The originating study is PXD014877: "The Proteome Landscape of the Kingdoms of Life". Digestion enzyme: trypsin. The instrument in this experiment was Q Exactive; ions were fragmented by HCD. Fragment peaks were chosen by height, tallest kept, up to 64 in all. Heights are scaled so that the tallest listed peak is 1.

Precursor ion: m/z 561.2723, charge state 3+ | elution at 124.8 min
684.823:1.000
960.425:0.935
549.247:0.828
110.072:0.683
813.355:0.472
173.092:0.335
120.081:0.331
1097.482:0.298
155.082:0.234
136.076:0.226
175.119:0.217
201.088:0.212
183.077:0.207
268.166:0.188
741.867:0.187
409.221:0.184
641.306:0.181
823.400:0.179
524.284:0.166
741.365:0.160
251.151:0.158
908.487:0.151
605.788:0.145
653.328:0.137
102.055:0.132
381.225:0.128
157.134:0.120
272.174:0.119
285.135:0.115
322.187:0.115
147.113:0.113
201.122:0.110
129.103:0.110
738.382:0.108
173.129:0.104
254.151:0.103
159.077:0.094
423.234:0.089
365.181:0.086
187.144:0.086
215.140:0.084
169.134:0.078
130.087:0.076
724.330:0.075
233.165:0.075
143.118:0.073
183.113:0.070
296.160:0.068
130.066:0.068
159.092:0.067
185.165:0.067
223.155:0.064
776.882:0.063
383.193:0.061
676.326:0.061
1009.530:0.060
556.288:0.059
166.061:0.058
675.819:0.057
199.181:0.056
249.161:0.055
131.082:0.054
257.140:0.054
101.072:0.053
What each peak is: y1 175.119, y3 423.234, y4 524.284, y5 653.328, y6 813.355, y7 960.425, y8 1097.482, y8(2+) 549.247, y9(2+) 605.788, y10(2+) 641.306, y11(2+) 684.823, y12(2+) 741.365, y13(2+) 776.882, b2 201.088, y11-18(2+) 675.819, b2-18 183.077, b3-18 296.160, b4-18 383.193, a1 102.055, a2 173.092, SA-28 internal 131.082, SA internal 159.077, IS-28 internal 173.129, IS-18 internal 183.113, IS internal 201.122, LH-28 internal 223.155, LH internal 251.151, HF-28 internal 257.140, HF internal 285.135, ALH internal 322.187, SALH internal 409.221, imm(H) 110.072, imm(F) 120.081, y11-18(2+) 13C 676.326, y12(2+) 13C 741.867
Plausible peptides:
#1 EAISALHFC[Carbamidomethyl]ETFTR | 99%
Molecular formula: C74H112N20O23S; Calculated mass: 1680.7930 Da; Bonds covered: 12 of 13; Precursor neutral mass: 1680.795 Da